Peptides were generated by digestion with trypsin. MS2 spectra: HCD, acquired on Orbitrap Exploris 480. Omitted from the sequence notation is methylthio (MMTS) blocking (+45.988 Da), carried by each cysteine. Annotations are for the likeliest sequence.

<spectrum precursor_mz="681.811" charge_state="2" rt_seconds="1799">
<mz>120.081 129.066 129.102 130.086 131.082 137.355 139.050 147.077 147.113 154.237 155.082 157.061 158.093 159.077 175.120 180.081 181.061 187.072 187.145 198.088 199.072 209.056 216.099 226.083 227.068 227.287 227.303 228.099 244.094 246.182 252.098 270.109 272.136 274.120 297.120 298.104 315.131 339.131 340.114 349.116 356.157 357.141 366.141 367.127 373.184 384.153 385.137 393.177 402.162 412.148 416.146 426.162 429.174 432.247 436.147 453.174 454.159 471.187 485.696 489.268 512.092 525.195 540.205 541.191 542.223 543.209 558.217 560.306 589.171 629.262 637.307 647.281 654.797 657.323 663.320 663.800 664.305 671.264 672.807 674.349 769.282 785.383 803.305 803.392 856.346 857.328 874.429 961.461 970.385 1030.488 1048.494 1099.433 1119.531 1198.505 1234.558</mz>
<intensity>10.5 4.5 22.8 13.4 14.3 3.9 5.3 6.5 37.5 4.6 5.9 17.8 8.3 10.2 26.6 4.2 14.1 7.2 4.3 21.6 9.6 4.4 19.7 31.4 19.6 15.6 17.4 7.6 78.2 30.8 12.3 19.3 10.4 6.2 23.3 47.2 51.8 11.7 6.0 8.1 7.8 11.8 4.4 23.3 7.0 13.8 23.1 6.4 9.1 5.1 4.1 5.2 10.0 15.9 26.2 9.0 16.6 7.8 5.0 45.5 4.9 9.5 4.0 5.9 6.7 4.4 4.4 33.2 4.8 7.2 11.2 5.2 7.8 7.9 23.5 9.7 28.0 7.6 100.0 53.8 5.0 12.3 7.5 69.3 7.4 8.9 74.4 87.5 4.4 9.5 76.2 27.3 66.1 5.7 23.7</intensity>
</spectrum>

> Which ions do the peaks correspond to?
672.81 precursor-H2O^2+, 961.46 y10, 244.09 b2, 1048.49 y11, 874.43 y9, 803.39 y8, 1119.53 y12, 674.35 y7, 315.13 b3, 298.10 b3-NH3, 489.27 y5, 147.11 y1, 560.31 y6, 226.08 b2-H2O, 246.18 y2, 1099.43 b12-H2O, 1234.56 y13, 297.12 b3-H2O, 385.14 b4-NH3, 129.10 y1-H2O, 216.10 a2, 227.07 b2-NH3, 432.25 y4, 131.08 internal-AS-CO, 384.15 b4-H2O, 130.09 y1-NH3, 785.38 y8-H2O, 159.08 internal-AS, 1030.49 y11-H2O, 402.16 b4, 857.33 b9-NH3, 657.32 y7-NH3, 471.19 b5-H2O, 671.26 b7-H2O, 856.35 b9-H2O, 187.07 internal-DA, 542.22 b6-H2O, 1198.51 b13-H2O, 129.07 internal-AG, 970.39 b11-H2O, 543.21 b6-NH3

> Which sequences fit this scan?
  QDASSAENAGGEVK, probability 99%

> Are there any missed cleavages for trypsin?
No missed cleavages.

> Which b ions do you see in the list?
b2, b3 and b4.